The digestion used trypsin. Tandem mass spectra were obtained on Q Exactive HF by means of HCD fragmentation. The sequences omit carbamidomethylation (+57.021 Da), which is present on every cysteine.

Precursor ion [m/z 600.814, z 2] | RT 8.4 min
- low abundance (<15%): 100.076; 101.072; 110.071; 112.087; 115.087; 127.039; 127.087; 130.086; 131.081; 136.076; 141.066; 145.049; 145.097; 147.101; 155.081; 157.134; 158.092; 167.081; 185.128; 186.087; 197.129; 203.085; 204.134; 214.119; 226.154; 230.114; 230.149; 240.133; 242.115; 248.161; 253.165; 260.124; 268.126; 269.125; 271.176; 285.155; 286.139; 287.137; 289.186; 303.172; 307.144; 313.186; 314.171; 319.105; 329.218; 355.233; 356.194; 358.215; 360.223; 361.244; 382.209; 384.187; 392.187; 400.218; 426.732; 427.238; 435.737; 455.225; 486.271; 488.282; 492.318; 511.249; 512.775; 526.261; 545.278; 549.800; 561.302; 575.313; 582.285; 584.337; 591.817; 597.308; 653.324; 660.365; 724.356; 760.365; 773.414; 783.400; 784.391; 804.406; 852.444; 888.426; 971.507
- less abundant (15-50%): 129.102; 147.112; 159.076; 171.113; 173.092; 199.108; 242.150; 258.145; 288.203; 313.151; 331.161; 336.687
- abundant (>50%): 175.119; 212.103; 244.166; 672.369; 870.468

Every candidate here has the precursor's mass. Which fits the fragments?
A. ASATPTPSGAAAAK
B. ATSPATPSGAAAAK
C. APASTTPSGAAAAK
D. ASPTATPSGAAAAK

Candidate A. Per candidate, the matched b and y ions number 14 for A, 10 for B, 9 for C and 9 for D.

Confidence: almost certain, 99%
Peaks accounted for:
y(8): 672.369
y(10): 870.468
b(3)-H2O: 212.103
y(1)-H2O: 129.102
y(1): 147.112
b(2): 159.076
b(4)-H2O: 313.151
b(4): 331.161
y(8)++: 336.687
y(1)-NH3: 130.086
int. PSG: 242.115
int. TPS: 286.139
b(3): 230.114
y(9): 773.414
int. AAAA: 285.155
a(2): 131.081
int. PSGAAA: 455.225
b(2)-H2O: 141.066
y(10)++: 435.737
y(4): 360.223
y(3)-H2O: 271.176
int. SGAA: 287.137
int. SAT: 260.124
y(7): 575.313
int. PSGAA: 384.187
y(6): 488.282
y(11): 971.507
int. AAA: 214.119
y(10)-H2O++: 426.732
b(6)-H2O: 511.249
int. TPS-H2O: 268.126
y(12)-H2O++: 512.775
y(3): 289.186